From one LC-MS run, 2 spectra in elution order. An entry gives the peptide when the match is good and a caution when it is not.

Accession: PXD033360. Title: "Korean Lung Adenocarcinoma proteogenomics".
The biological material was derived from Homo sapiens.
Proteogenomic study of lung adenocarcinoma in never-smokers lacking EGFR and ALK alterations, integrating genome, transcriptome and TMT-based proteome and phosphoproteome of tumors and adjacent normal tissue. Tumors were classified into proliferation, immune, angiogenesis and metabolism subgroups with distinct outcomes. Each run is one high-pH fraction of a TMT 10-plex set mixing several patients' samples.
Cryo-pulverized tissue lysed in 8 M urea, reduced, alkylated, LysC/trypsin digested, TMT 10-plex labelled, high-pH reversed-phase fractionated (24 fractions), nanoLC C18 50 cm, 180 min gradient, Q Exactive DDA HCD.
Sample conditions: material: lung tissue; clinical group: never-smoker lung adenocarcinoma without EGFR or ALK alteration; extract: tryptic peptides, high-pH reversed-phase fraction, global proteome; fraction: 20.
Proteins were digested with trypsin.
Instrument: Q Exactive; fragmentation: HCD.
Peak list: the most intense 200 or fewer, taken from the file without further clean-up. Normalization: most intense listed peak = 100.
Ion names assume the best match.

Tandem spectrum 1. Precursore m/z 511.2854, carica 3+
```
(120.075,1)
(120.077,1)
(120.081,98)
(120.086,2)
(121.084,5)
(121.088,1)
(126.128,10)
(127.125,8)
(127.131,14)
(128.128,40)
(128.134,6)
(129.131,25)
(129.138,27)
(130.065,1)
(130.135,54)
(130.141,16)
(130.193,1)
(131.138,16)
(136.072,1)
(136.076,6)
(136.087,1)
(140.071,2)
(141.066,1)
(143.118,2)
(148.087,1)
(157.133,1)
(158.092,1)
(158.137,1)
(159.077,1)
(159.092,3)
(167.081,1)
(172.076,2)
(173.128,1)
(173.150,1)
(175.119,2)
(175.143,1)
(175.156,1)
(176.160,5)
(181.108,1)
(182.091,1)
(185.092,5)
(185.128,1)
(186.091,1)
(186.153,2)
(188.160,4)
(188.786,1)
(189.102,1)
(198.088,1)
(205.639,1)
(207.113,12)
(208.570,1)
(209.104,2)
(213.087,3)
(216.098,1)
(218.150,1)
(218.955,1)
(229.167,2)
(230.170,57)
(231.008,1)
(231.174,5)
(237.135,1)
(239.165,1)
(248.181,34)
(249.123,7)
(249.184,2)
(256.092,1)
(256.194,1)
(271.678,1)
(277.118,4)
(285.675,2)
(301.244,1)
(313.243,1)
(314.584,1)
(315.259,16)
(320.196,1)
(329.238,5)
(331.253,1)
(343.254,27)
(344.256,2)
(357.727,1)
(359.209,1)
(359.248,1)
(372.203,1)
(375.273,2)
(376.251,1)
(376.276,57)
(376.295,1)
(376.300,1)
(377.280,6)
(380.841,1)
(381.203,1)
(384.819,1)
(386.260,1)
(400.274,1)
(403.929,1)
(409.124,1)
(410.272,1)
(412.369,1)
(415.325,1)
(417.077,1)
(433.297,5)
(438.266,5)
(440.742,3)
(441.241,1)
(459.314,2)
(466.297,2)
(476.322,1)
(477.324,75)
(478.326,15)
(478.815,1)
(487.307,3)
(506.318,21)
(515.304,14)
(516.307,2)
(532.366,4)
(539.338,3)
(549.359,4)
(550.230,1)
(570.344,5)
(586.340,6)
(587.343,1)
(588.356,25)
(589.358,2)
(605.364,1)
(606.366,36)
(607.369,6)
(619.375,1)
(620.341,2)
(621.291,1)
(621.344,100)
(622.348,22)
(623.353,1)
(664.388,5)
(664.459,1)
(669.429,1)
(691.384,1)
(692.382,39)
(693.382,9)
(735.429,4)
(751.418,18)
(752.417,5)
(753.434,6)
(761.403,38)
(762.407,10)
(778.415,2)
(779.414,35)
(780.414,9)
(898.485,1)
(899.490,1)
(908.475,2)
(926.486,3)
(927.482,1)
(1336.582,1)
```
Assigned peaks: no assignments
Leading candidate: no reliable match

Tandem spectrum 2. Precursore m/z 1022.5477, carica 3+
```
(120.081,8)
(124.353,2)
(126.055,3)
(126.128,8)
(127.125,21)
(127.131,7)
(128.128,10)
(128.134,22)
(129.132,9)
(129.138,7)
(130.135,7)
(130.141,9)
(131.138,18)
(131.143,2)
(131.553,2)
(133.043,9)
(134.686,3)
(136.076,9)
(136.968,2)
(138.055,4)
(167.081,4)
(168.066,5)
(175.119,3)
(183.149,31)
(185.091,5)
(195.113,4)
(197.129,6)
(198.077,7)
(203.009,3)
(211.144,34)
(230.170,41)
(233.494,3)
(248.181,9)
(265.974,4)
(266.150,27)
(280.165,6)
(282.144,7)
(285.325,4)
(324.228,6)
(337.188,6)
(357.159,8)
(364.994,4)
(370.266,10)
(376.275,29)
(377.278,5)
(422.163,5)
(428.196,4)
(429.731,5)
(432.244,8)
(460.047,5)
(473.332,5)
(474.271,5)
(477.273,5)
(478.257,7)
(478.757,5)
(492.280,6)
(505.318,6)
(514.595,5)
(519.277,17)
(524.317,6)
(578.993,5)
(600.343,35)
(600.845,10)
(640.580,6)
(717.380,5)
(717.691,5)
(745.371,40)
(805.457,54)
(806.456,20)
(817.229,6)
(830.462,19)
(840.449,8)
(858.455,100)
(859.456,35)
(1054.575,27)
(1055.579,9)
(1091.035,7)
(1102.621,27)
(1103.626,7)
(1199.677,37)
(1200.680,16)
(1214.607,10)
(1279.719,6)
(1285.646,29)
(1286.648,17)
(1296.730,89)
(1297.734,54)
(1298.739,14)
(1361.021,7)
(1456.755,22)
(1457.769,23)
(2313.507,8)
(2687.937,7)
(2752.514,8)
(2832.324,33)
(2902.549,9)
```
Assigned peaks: no assignments
Leading candidate: no peptide assigned